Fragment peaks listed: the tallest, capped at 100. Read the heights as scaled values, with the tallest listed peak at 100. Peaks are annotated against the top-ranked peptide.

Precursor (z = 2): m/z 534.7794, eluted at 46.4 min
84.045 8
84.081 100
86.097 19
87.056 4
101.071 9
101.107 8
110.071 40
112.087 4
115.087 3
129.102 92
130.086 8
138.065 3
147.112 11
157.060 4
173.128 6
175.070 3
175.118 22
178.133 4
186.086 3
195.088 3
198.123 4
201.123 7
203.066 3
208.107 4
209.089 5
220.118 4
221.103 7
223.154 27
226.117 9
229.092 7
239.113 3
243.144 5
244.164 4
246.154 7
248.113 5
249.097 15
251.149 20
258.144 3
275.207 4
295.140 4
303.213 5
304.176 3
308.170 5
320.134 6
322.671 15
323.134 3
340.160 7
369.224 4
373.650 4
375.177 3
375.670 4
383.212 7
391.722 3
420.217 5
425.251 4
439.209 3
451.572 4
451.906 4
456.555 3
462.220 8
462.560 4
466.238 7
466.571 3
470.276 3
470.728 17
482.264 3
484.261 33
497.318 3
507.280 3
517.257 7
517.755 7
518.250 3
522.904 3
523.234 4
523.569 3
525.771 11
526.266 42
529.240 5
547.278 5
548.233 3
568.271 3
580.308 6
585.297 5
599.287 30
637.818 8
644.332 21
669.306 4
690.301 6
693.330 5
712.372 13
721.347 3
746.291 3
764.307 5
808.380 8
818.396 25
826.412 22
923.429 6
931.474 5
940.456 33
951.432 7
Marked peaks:
Imm-K-NH3 84.081
Imm-L/I 86.097
Imm-N 87.056
a1 101.107
Imm-H 110.071
Imm-R-NH3 112.087
y1 175.118
b2-NH3 226.117
b2 243.144
y2 246.154
b3-NH3 340.160
y3 383.212
b8-NH3++ 439.209
y8-NH3++ 462.220
y8++ 470.728
y4 484.261
precursor-H2O++ 525.771
precursor-NH3++ 526.266
b5-NH3 568.271
b5 585.297
y5 599.287
y6 712.372
y7 826.412
y8-NH3 923.429
y8 940.456
Top candidate: KNNIDTHAR, 99%
Theoretical neutral mass: 1067.5472 Da
Precursor mass error: -2.8 ppm
Explained intensity: 46%
Cleavages seen: 8 of 8
Protein match: Nardilysin (NRDC, O43847)
Protein positions: 357-365
Taxon: Homo sapiens
Neutral mass: 1067.544 Da

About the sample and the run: Organism: Homo sapiens. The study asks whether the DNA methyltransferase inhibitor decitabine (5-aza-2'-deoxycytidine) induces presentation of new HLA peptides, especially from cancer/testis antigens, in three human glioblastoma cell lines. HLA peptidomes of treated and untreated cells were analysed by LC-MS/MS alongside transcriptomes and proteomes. Conditions of this sample: material: glioblastoma cell line cells. Fragmentation was carried out by HCD.